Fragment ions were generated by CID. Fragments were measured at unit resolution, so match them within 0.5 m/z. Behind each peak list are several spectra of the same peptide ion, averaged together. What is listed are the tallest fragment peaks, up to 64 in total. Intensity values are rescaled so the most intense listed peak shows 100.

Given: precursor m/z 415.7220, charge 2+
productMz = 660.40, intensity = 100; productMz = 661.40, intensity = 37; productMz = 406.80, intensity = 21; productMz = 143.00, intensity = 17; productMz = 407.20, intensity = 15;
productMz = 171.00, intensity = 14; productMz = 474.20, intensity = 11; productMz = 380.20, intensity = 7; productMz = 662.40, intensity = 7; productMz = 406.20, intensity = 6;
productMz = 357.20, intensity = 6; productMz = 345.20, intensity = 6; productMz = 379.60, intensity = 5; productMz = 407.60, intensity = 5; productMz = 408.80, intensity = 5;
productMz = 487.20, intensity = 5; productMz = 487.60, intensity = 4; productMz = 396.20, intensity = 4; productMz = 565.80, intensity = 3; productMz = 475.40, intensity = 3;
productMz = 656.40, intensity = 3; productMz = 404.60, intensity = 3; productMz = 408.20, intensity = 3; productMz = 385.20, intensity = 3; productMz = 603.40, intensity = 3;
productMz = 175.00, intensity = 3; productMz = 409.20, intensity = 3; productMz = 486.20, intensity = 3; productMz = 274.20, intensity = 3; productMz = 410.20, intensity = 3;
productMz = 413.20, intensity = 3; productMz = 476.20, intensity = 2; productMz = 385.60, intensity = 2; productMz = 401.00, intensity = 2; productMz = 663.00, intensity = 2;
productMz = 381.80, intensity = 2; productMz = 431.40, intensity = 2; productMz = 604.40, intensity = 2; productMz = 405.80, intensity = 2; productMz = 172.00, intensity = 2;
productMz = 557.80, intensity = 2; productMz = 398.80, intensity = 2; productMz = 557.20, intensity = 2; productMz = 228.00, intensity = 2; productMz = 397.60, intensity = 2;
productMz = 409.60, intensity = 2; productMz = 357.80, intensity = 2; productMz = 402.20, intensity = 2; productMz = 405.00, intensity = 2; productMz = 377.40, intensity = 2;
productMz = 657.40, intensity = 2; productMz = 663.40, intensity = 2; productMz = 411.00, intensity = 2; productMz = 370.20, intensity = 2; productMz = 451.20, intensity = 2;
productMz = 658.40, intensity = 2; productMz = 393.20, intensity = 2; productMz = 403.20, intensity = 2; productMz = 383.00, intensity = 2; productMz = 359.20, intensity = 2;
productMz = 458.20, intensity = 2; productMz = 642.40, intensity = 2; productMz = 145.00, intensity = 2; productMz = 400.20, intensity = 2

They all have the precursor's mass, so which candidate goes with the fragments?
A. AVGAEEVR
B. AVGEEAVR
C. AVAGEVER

(B)
Count of matched b and y ions: 10 for A, 13 for B and 6 for C.

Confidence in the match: confident, 99%
Annotation: 143.00 = a2, 171.00 = b2, 175.00 = y1, 274.20 = y2, 345.20 = y3, 357.20 = b4, 406.80 = p-H2O²⁺, 474.20 = y4, 475.40 = y4 iso1, 486.20 = b5, 557.20 = b6, 603.40 = y5, 656.40 = b7, 660.40 = y6, 661.40 = y6 iso1